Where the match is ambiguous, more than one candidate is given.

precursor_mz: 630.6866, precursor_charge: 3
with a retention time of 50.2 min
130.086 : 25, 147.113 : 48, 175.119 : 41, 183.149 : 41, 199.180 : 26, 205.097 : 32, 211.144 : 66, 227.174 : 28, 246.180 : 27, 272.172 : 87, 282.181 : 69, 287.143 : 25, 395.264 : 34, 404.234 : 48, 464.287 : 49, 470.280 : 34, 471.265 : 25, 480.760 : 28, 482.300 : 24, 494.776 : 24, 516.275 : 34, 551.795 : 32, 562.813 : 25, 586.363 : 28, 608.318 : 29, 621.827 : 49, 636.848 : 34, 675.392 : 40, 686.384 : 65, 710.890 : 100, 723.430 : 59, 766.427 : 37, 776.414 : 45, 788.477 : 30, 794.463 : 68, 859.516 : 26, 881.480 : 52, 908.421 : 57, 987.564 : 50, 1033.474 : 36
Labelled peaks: y1 at 147.113, y2 at 246.180, y7 at 675.392, y8 at 788.477, y9 at 859.516, y11 at 987.564, y12 2+ at 562.813, y15 2+ at 710.890, y16 2+ at 776.414, y18 2+ at 881.480, b4 at 470.280, b7 at 766.427, b9 2+ at 480.760, b10 2+ at 516.275, b11 2+ at 551.795, b13 2+ at 636.848, b14 2+ at 686.384, y1-NH3 at 130.086, internal PL-CO at 183.149, internal PL at 211.144
Sequence: KPLMPAQHGAAIGVMAAVK (secure, 99%)
Mods: none
Elemental formula: C84H144N24O21S2
Calculated monoisotopic mass: 1889.0379 Da
Explained intensity: 50%
Protein: D-lactate dehydrogenase (cytochrome) (Pden_2187, A1B435)
Position in protein: 422-440
Measured neutral mass: 1889.038 Da
Residues the ladder does not order: P2-L3, P5-Q7, M15-A17

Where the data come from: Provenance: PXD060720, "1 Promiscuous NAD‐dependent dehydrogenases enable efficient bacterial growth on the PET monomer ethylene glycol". Sample species: Paracoccus denitrificans SD1. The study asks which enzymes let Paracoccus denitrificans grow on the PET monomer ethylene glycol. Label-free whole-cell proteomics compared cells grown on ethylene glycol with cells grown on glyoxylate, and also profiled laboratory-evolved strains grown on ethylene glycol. The sample: material: cells. Protease used: trypsin. The measurements used Orbitrap Exploris 480 as the mass spectrometer and HCD for fragmentation.